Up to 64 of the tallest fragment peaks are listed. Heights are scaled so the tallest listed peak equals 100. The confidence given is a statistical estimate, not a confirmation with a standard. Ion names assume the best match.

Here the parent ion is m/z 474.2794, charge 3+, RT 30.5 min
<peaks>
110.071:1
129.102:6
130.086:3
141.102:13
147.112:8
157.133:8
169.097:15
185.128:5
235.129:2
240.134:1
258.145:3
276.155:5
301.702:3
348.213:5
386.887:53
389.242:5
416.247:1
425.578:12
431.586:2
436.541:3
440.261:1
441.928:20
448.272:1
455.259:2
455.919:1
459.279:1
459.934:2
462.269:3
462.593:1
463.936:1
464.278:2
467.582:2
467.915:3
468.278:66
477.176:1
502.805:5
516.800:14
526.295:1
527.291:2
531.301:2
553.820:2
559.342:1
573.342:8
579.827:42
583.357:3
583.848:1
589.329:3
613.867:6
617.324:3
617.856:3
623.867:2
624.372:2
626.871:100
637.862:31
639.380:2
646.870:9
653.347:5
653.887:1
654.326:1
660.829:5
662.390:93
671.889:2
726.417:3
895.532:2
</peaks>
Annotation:
- 147.11: y1 +K
- 276.16: y2 +E
- 389.24: y3 +L
- 526.30: y4 +H
- 639.38: y5 +L
- 726.42: y6 +S
- 583.36: y10++
- 626.87: y11++ +S
- 662.39: y12++ +A
- 441.93: y12+++
- 169.10: b2 +PA
- 235.13: b5++ +SGR
- 348.21: b7++ +LL
- 895.53: b9 +SL
- 448.27: b9++
- 516.80: b10++ +H
- 573.34: b11++ +L
- 637.86: b12++ +E
- 129.10: y1-H2O
- 130.09: y1-NH3
- 258.15: y2-H2O
- 141.10: a2
- 468.28: p-H2O+++
- 110.07: Imm-H
Matches:
* PASGRLLSLHLEK, 0.99
Modified residues: none; Precursor mass error: -2.4 ppm; Share of listed intensity explained: 66%; Cleavages seen: 10 of 12; Precursor neutral mass: 1419.816 Da

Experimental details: Recorded for this sample: run type: standard. Fragmented by HCD. Source: synthetic peptides.